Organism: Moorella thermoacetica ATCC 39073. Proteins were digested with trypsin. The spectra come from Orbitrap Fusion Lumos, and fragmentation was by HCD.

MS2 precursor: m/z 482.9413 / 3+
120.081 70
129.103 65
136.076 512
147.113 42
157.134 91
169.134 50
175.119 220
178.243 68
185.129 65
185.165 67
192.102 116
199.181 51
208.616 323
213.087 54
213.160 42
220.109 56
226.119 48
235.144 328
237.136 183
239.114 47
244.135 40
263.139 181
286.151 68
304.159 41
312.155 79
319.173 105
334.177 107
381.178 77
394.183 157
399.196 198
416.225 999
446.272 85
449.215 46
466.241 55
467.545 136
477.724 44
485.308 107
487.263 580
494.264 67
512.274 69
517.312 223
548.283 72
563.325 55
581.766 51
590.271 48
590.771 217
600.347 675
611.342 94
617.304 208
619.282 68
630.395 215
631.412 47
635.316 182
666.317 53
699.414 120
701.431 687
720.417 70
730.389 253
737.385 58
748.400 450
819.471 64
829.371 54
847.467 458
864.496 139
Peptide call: VHPDVSLVIAPGSR
Estimated probability: 99%
Competing matches: nothing close
Modified residues: none
Precursor error: +2.1 ppm
Explained intensity: 56%
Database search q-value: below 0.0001
Observed mass: 1445.802 Da
Order taken from the database: V1-H2, P3-D4, G12-S13
Fragment annotation: y1 (175.119); y3 (319.173); y4 (416.225); y4++ (208.616); y5 (487.263); y5++ (244.135); y6 (600.347); y7 (699.414); b2 (237.136); b4 (449.215); b5 (548.283); b6 (635.316); b7 (748.400); b8 (847.467); y4-NH3 (399.196); b6-H2O (617.304); b7-H2O (730.389); a8 (819.471); internal-IA-CO (157.134); internal-IA (185.129); internal-LV-CO (185.165); internal-PD (213.087); internal-LV (213.160); internal-APG (226.119); internal-PDV (312.155); internal-PDVSL (512.274); internal-PDVSLV (611.342)
Probable co-eluting peptide: VYALATGLR (2+, m/z 482.29): b2 (263.139); b3 (334.177); y4 (446.272); y5 (517.312); y6 (630.395); y7 (701.431); y8 (864.496)